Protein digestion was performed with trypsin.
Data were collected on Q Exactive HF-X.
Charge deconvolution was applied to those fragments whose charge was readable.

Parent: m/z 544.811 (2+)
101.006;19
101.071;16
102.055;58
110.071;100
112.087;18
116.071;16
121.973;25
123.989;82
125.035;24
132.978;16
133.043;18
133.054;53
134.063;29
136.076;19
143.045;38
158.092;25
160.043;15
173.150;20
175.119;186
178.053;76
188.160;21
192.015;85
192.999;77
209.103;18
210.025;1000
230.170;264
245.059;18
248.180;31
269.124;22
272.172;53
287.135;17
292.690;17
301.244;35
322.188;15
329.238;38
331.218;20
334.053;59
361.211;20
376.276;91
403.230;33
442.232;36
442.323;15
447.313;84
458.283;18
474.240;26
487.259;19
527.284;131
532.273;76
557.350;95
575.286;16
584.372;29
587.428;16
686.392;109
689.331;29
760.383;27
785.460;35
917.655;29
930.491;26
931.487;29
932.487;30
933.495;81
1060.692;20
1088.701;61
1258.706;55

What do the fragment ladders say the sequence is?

Neutral mass 1087.607 Da (precursor m/z 544.811, 2+).

Reading from the C-terminal end, the y series starts at water plus a proton (19.018):
y1 175.119: +156.101 = R
y3 403.230: +228.111 = perhaps D + L/I, or E + V, or M + P (order unknown)
y4 532.273: +129.043 = E
y6 760.383: +228.110 = perhaps D + L/I, or E + V, or M + P (order unknown)
From the last y ion to the whole peptide (MH+): 328.23 = V with the terminal +229.16

From the N-terminus, the b series, with one proton (1.007) as its origin:
b1 329.238: +328.231 = V with the terminal +229.16
b2 442.323: +113.085 = L/I
b3 557.350: +115.027 = D
b4 686.392: +129.042 = E
b5 785.460: +99.068 = V
Last b ion to whole peptide (MH+, less water): 285.14 = perhaps E + R, or V + W (order unknown)

Between the cleavages of b 785.460 and y 175.119, by the precursor mass: 129.04 = E

Peptide: (tmt)-VLDEVER | calculated mass: 1087.608 Da. Note that the steps do not separate L from I.

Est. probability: 0.98
What each peak is: y1 +R (175.119), y3 +VE (403.230), y4 +E (532.273), y6 +LD (760.383), b1 +(tmt)-V (329.238), b2 +L (442.323), b3 +D (557.350), b4 +E (686.392), b5 +V (785.460), y1-17 (158.092), y2-17 (287.135), a1 (301.244), immonium E (102.055), immonium R-17 (112.087), intact tag (230.170)